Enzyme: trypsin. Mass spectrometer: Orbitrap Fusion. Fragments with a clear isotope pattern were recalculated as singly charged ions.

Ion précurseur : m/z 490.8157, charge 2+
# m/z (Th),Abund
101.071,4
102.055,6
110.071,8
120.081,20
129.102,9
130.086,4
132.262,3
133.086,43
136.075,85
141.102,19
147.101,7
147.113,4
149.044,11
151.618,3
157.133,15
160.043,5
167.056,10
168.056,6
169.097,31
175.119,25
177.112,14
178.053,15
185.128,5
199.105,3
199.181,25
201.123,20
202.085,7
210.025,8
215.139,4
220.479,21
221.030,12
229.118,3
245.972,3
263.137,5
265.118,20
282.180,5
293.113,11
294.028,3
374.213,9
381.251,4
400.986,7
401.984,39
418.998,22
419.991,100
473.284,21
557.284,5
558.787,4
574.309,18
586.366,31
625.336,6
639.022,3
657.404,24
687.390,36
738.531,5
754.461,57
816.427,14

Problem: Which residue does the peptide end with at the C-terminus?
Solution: Arginine [R].

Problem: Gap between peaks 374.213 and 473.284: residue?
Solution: Spacing 99.071 -> valine (V), residue mass 99.068.

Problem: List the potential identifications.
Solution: LLPALVAQR
Match confidence: very high, 99%
Next best: none

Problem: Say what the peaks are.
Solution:
| m/z | ion |
|---|---|
| 101.071 | imm Q |
| 175.119 | y1 |
| 199.181 | a2 |
| 282.180 | internal LPA |
| 374.213 | y3 |
| 381.251 | internal PALV |
| 473.284 | y4 |
| 586.366 | y5 |
| 657.404 | y6 |
| 754.461 | y7 |

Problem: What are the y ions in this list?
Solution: y1, y3, y4, y5, y6 and y7.

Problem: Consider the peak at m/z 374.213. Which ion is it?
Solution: m/z 374.213 = y3; the last 3 residues (AQR), charge 1+.